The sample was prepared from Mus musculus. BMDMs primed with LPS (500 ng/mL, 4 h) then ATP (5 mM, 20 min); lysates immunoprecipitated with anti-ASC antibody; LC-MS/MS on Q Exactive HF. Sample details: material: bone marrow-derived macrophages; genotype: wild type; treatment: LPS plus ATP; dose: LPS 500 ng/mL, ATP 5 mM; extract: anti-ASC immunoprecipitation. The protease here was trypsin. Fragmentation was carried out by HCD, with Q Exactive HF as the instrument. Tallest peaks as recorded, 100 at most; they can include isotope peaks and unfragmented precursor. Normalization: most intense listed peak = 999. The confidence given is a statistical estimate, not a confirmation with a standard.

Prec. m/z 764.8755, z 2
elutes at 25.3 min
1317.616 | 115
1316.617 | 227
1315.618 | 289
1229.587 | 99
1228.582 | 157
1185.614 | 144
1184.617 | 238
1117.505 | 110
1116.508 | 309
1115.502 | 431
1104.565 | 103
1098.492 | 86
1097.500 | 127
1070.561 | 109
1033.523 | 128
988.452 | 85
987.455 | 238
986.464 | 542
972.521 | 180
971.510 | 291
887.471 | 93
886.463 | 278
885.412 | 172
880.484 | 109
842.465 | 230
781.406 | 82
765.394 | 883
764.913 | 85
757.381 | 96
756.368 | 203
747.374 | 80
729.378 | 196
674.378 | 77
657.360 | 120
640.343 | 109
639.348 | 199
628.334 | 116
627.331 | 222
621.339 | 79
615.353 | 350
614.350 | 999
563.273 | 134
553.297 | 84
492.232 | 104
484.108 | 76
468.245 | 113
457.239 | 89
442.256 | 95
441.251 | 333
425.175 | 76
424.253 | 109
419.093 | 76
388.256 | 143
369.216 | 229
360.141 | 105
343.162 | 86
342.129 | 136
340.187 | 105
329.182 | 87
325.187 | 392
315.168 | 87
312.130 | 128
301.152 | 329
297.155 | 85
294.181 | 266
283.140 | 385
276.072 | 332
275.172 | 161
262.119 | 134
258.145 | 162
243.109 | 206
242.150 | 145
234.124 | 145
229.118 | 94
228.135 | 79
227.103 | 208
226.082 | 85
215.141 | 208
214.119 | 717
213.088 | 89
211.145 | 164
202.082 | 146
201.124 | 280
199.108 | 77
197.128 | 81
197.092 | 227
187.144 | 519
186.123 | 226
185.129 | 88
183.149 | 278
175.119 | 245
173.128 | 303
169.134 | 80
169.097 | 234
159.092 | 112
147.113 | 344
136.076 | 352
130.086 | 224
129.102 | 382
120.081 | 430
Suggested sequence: VNSLETEEWFFK, probable
Elemental formula: C72H101N15O22 | Share of listed intensity explained: 38% | Source protein: Tyrosine-protein kinase HCK (Hck, P08103) | Observed mass: 1527.736 Da
Matched peaks: y1 at 147.113, y2 at 294.181, y3 at 441.251, y4 at 627.331, y5 at 756.368, y6 at 885.412, y7 at 986.464, y8 at 1115.502, y9 at 1228.582, y10 at 1315.618, b2 at 214.119, b3 at 301.152, y1-H2O at 129.102, y1-NH3 at 130.086, y8-H2O at 1097.500, b2-NH3 at 197.092, b3-H2O at 283.140, a2 at 186.123, internal NSL-H2O at 297.155, internal NSL at 315.168, internal ETE-H2O at 342.129, internal ETE at 360.141, immonium F at 120.081, immonium W at 159.092, y3 M+1 at 442.256, y4 M+1 at 628.334, y8 M+1 at 1116.508, y8 M+2 at 1117.505, y9 M+1 at 1229.587, y10 M+1 at 1316.617, y10 M+2 at 1317.616